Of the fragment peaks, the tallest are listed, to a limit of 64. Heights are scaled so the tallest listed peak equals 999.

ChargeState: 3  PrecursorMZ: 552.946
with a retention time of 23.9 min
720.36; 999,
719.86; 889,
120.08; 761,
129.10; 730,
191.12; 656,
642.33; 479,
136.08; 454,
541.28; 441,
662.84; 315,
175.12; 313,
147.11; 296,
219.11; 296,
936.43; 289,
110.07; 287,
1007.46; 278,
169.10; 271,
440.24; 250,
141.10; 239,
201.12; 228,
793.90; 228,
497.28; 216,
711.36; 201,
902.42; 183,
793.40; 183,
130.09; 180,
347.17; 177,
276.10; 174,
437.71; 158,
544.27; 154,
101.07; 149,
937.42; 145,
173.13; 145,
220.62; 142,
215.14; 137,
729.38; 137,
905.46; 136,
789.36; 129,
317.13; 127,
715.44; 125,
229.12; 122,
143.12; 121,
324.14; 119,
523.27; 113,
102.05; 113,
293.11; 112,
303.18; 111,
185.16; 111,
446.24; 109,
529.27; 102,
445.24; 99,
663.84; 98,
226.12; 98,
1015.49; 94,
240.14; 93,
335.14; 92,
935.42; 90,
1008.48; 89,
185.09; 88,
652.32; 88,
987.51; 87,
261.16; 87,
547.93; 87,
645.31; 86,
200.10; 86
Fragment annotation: 175.12 -> y1, 303.18 -> y2, 440.24 -> y3, 220.62 -> y3++, 541.28 -> y4, 642.33 -> y5, 662.84 -> y10++, 719.86 -> y11++, 793.40 -> y12++, 529.27 -> y12+++, 219.11 -> b2, 652.32 -> b5, 902.42 -> b7, 1015.49 -> b8, 523.27 -> y4-H2O, 987.51 -> y8-H2O, 711.36 -> y11-NH3++, 191.12 -> a2, 215.14 -> internal LT, 101.07 -> imm Q, 110.07 -> imm H, 120.08 -> imm F, 136.08 -> imm Y, 720.36 -> y11++ isotope, 793.90 -> y12++ isotope
Ranked matches: {"AFNYRSYLTTHQR": "99%"}
PTMs: none
Molecular formula: C74H109N23O21
Bonds covered: 10 of 12
Precursor neutral mass: 1655.816 Da

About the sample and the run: Experimental condition: run type: standard. The data were collected using HCD fragmentation. Sample: chemically synthesised peptides.